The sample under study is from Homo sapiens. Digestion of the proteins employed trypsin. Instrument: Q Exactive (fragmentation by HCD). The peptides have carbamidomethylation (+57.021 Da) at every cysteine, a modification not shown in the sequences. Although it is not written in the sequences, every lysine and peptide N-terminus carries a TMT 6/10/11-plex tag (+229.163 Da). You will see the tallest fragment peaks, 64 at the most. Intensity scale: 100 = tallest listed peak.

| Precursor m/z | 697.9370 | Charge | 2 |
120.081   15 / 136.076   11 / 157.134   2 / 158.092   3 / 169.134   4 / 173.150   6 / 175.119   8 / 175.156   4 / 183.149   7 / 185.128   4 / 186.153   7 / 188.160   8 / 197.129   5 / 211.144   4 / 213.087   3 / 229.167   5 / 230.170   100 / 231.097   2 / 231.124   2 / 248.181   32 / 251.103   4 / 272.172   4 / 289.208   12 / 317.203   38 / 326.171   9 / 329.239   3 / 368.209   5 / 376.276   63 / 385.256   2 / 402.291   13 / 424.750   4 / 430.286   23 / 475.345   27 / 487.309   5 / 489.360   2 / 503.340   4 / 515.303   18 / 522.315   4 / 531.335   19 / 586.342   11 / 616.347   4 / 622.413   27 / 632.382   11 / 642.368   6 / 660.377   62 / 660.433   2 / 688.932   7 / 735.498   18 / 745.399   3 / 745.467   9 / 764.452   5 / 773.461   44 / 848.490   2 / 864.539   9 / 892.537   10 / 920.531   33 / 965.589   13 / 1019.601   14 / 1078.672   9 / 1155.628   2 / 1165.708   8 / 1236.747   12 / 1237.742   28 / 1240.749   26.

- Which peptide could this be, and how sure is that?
  SLTELFVK (prob. 99%)

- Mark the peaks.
  cleaved tag 230.170; y1 376.276; b4 660.377; b5 773.461; b1 317.203; b6 920.531; y3 622.413; y2 475.345; b2 430.286; b3 531.335; y4 735.498; immonium F 120.081; b7 1019.601; y6 965.589; a2 402.291; a1 289.208; a4 632.382; a6 892.537; a5 745.467; y7 1078.672; y5 864.539; p-H2O^2+ 688.932; b4-H2O 642.368; a3 503.340; internal-TE-H2O 213.087; internal-TE 231.097

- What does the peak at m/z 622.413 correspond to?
  m/z 622.413 is labelled y3, which refers to the last 3 residues (FVK), charge 1+.

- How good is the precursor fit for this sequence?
  Error +0.6 ppm vs. calculated m/z 697.9366.